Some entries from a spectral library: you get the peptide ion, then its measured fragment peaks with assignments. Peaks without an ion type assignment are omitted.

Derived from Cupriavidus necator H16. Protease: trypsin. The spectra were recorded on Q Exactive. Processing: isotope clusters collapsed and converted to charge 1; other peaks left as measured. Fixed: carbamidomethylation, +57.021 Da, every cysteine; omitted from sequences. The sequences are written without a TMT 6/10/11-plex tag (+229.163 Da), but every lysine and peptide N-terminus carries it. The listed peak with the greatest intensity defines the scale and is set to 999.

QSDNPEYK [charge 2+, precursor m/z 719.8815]
> 102.056 : 17 <Imm-E>
> 136.076 : 18 <Imm-Y>
> 230.171 : 472 <intact tag>
> 330.236 : 79 <a1+>
> 358.231 : 159 <b1+>
> 376.277 : 158 <y1+>
> 445.263 : 33 <b2+>
> 539.341 : 134 <y2+>
> 560.290 : 350 <b3+>
> 646.339 : 13 <a4+>
> 657.308 : 15 <b4-NH3+>
> 668.384 : 22 <y3+>
> 674.332 : 150 <b4+>
> 765.436 : 237 <y4+>
> 771.384 : 16 <b5+>
> 862.455 : 15 <y5-NH3+>
> 879.478 : 128 <y5+>
> 900.426 : 86 <b6+>
> 994.502 : 42 <y6+>
> 1035.499 : 13 <a7+>
> 1063.495 : 46 <b7+>
> 1081.534 : 94 <y7+>
> 1438.762 : 999 <prec+>
Posterior probability: 99%

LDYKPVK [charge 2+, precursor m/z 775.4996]
> 136.077 : 32 <Imm-Y>
> 230.172 : 557 <intact tag>
> 315.261 : 140 <a1+>
> 343.256 : 361 <b1+>
> 376.278 : 85 <y1+>
> 458.283 : 92 <b2+>
> 572.400 : 124 <y3+>
> 621.347 : 17 <b3+>
> 929.664 : 14 <y4+>
> 950.610 : 19 <a4+>
> 978.606 : 65 <b4+>
> 1092.724 : 118 <y5+>
> 1174.733 : 14 <b6+>
> 1207.748 : 19 <y6+>
> 1549.991 : 999 <prec+>
Posterior probability: 98%

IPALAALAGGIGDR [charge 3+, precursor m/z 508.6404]
> 112.088 : 87 <Imm-R-NH3>
> 141.103 : 80 <int(PA-CO)>
> 157.135 : 164 <int(AL-CO)>
> 158.094 : 178 <y1-NH3+>
> 169.098 : 143 <int(PA)>
> 175.120 : 637 <y1+>
> 185.130 : 114 <int(AL)>
> 228.136 : 38 <int(GGI)>
> 230.172 : 380 <intact tag>
> 256.168 : 54 <int(ALA)>
> 273.121 : 45 <y2-NH3+>
> 299.173 : 37 <int(LAGG)>
> 315.261 : 172 <a1+>
> 330.143 : 206 <y3-NH3+>
> 343.257 : 477 <b1+>
> 347.169 : 68 <y3+>
> 353.220 : 71 <int(PALA)>
> 500.247 : 39 <y5-NH3+>
> 511.347 : 466 <b3+>
> 517.275 : 170 <y5+>
> 574.297 : 726 <y6+>
> 596.435 : 68 <a4+>
> 624.431 : 999 <b4+>
> 645.334 : 579 <y7+>
> 667.470 : 39 <a5+>
> 695.469 : 929 <b5+>
> 758.417 : 152 <y8+>
> 766.506 : 642 <b6+>
> 829.453 : 74 <y9+>
Posterior probability: 99%

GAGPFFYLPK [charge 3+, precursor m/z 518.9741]
> 120.082 : 677 <Imm-F>
> 136.077 : 891 <Imm-Y>
> 230.172 : 220 <intact tag>
> 237.169 : 221 <y2++>
> 287.193 : 33 <b1+>
> 330.236 : 33 <a2+>
> 358.231 : 69 <b2+>
> 376.278 : 303 <y1+>
> 415.252 : 252 <b3+>
> 473.331 : 999 <y2+>
> 512.306 : 89 <b4+>
> 586.415 : 49 <y3+>
> 631.379 : 274 <a5+>
> 659.374 : 573 <b5+>
> 749.479 : 22 <y4+>
> 778.447 : 295 <a6+>
> 806.442 : 432 <b6+>
> 941.511 : 81 <a7+>
> 969.505 : 74 <b7+>
Posterior probability: 99%